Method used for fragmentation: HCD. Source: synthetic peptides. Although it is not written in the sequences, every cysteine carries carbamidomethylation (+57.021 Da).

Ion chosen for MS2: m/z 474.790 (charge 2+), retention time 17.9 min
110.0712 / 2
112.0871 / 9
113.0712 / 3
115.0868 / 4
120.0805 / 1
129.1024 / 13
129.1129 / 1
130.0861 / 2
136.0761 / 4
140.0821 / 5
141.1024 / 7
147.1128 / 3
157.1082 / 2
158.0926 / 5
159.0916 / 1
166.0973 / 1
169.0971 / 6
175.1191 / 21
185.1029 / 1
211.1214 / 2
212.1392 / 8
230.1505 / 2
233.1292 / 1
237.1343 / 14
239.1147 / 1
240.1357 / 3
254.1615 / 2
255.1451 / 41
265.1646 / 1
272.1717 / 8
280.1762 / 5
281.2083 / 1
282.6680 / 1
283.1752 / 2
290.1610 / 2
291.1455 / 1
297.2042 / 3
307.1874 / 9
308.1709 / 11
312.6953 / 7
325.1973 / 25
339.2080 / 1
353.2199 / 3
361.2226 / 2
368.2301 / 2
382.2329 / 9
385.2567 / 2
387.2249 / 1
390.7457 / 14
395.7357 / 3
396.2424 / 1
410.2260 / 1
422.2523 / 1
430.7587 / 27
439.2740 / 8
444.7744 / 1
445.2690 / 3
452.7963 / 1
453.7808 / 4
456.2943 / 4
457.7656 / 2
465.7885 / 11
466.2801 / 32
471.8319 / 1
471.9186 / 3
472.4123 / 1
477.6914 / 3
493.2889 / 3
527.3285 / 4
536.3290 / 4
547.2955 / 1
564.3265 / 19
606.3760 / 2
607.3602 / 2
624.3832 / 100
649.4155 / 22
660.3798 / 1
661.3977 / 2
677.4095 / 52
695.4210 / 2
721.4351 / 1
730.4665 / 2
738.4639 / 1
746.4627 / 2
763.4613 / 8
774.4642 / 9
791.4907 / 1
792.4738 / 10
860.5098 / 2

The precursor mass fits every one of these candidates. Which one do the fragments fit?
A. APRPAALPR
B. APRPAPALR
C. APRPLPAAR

Option: A; peptide: APRPAALPR.

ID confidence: 99%
Assignments: 175.1191 (y(1)), 272.1717 (y(2)), 385.2567 (y(3)), 456.2943 (y(4)), 527.3285 (y(5)), 624.3832 (y(6)), 312.6953 (y(6)^2+), 390.7457 (y(7)^2+), 439.2740 (y(8)^2+), 169.0971 (b(2)), 325.1973 (b(3)), 422.2523 (b(4)), 493.2889 (b(5)), 564.3265 (b(6)), 282.6680 (b(6)^2+), 677.4095 (b(7)), 339.2080 (b(7)^2+), 774.4642 (b(8)), 157.1082 (y(1)-H2O), 158.0926 (y(1)-NH3), 254.1615 (y(2)-H2O), 255.1451 (y(2)-NH3), 368.2301 (y(3)-NH3), 607.3602 (y(6)-NH3), 763.4613 (y(7)-NH3), 382.2329 (y(7)-NH3^2+), 860.5098 (y(8)-NH3), 430.7587 (y(8)-NH3^2+), 307.1874 (b(3)-H2O), 308.1709 (b(3)-NH3), 547.2955 (b(6)-NH3), 660.3798 (b(7)-NH3), 141.1024 (a(2)), 297.2042 (a(3)), 536.3290 (a(6)), 649.4155 (a(7)), 746.4627 (a(8)), 465.7885 (precursor-H2O^2+), 466.2801 (precursor-NH3^2+), 240.1357 (PAA internal), 353.2199 (PAAL internal), 606.3760 (PRPAAL internal), 112.0871 (imm. R-NH3), 129.1129 (imm. R)